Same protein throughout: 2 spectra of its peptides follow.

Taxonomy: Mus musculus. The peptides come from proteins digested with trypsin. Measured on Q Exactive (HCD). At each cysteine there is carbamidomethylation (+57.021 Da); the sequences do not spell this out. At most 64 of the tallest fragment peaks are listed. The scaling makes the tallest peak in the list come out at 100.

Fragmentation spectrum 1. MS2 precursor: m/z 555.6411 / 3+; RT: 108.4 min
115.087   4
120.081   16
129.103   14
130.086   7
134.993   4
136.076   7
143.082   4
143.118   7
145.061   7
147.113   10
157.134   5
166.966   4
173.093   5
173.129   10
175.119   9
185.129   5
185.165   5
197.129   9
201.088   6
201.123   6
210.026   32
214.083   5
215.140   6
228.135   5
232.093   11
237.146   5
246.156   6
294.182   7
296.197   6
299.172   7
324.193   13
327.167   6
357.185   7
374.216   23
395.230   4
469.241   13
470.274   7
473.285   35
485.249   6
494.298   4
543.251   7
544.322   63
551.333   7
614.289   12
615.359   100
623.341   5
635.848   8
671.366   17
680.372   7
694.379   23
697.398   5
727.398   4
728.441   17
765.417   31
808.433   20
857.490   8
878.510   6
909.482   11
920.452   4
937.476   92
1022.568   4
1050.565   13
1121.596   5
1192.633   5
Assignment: [-17.0265]-QLVAREQEIAAVQAR
Confidence: confident, 99%
Could also be: none
Marked peaks:
115.087   4 (int AA-CO)
120.081   16 (none)
129.103   14 (none)
130.086   7 (none)
134.993   4 (none)
136.076   7 (none)
143.082   4 (int AA)
143.118   7 (none)
145.061   7 (none)
147.113   10 (none)
157.134   5 (int IA-CO)
166.966   4 (none)
173.093   5 (none)
173.129   10 (none)
175.119   9 (y1)
185.129   5 (int IA)
185.165   5 (none)
197.129   9 (a2)
201.088   6 (none)
201.123   6 (none)
210.026   32 (none)
214.083   5 (none)
215.140   6 (none)
228.135   5 (int VQ)
232.093   11 (none)
237.146   5 (y4++)
246.156   6 (y2)
294.182   7 (none)
296.197   6 (a3)
299.172   7 (int AVQ)
324.193   13 (b3)
327.167   6 (none)
357.185   7 (y3-NH3)
374.216   23 (y3)
395.230   4 (b4)
469.241   13 (b8++)
470.274   7 (none)
473.285   35 (y4)
485.249   6 (int AREQ)
494.298   4 (none)
543.251   7 (int REQE)
544.322   63 (y5)
551.333   7 (b5)
614.289   12 (none)
615.359   100 (y6)
623.341   5 (none)
635.848   8 (y11++)
671.366   17 (y12++)
680.372   7 (b6)
694.379   23 (none)
697.398   5 (none)
727.398   4 (none)
728.441   17 (y7)
765.417   31 (none)
808.433   20 (b7)
857.490   8 (y8)
878.510   6 (none)
909.482   11 (a8)
920.452   4 (b8-NH3)
937.476   92 (b8)
1022.568   4 (a9)
1050.565   13 (b9)
1121.596   5 (b10)
1192.633   5 (b11)
Apparently also in the isolation window: SGSLAAESIFK/2 at m/z 555.30, with b2 145.061, y1 147.113, b3 232.093, y2 294.182, y4 494.298, y5 623.341, y6 694.379, y7 765.417

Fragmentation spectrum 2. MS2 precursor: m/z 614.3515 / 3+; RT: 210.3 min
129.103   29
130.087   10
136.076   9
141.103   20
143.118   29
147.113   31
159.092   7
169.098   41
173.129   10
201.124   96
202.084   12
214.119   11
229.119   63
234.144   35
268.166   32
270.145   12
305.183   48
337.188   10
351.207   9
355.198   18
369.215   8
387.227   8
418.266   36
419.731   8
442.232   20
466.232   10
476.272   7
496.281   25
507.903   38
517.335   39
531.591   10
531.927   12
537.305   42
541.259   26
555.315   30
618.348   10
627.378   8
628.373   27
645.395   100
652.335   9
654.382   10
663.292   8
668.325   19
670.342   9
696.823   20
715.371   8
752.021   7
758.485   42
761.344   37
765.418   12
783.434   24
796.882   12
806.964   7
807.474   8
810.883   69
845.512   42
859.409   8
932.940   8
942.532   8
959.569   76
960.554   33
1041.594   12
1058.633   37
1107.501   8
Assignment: VEPAVSSIVNSIQVLASK
Confidence: confident, 99%
Could also be: none
Marked peaks:
129.103   29 (y1-H2O)
130.087   10 (y1-NH3)
136.076   9 (none)
141.103   20 (int PA-CO)
143.118   29 (none)
147.113   31 (y1)
159.092   7 (none)
169.098   41 (int PA)
173.129   10 (none)
201.124   96 (a2)
202.084   12 (int NS)
214.119   11 (int VN)
229.119   63 (b2)
234.144   35 (y2)
268.166   32 (int PAV)
270.145   12 (none)
305.183   48 (y3)
337.188   10 (none)
351.207   9 (none)
355.198   18 (int PAVS)
369.215   8 (none)
387.227   8 (int VSSI)
418.266   36 (y4)
419.731   8 (none)
442.232   20 (int PAVSS)
466.232   10 (none)
476.272   7 (none)
496.281   25 (b5)
507.903   38 (none)
517.335   39 (y5)
531.591   10 (none)
531.927   12 (none)
537.305   42 (none)
541.259   26 (none)
555.315   30 (int PAVSSI)
618.348   10 (none)
627.378   8 (y6-H2O)
628.373   27 (y6-NH3)
645.395   100 (y6)
652.335   9 (b7-H2O)
654.382   10 (none)
663.292   8 (none)
668.325   19 (none)
670.342   9 (b7)
696.823   20 (none)
715.371   8 (none)
752.021   7 (none)
758.485   42 (y7)
761.344   37 (none)
765.418   12 (b8-H2O)
783.434   24 (b8)
796.882   12 (none)
806.964   7 (y16++)
807.474   8 (none)
810.883   69 (none)
845.512   42 (y8)
859.409   8 (none)
932.940   8 (none)
942.532   8 (y9-NH3)
959.569   76 (y9)
960.554   33 (none)
1041.594   12 (y10-NH3)
1058.633   37 (y10)
1107.501   8 (none)

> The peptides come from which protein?
Ribosome-binding protein 1 (Rrbp1, Q99PL5).